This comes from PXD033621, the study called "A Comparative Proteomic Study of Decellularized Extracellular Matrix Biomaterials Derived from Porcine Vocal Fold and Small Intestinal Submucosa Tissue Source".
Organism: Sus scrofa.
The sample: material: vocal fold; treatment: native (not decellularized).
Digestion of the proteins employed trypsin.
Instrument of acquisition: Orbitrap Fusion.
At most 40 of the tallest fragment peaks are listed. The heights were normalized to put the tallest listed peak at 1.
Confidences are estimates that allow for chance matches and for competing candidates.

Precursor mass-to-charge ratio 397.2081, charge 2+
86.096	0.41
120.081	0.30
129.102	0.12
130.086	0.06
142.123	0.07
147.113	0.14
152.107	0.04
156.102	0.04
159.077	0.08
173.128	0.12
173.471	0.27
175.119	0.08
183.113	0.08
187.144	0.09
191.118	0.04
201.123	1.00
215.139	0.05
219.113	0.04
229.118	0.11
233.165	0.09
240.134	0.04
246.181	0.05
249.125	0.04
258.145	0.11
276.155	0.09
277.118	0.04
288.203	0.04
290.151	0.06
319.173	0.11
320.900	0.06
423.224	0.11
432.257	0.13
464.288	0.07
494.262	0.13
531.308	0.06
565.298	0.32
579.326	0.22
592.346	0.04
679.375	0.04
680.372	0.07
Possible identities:
1. DLAAFEK (prob. 0.99)
Modifications: none
Chemical formula: C36H56N8O12
Intensity explained: 62%
Backbone bonds with an ion: 5 of 6
Measured neutral mass: 792.402 Da
Order not fixed by the main ion series: D1-L2
Assigned peaks:
a2	201.123
imm. L/I	86.096
y5	565.298
imm. F	120.081
y1	147.113
y4	494.262
y1-H2O	129.102
b2	229.118
y3	423.224
y2-H2O	258.145
y2	276.155
y1-NH3	130.086
internal AAF	290.151
internal FE	277.118
internal AF-CO	191.118
internal FE-CO	249.125
internal AF	219.113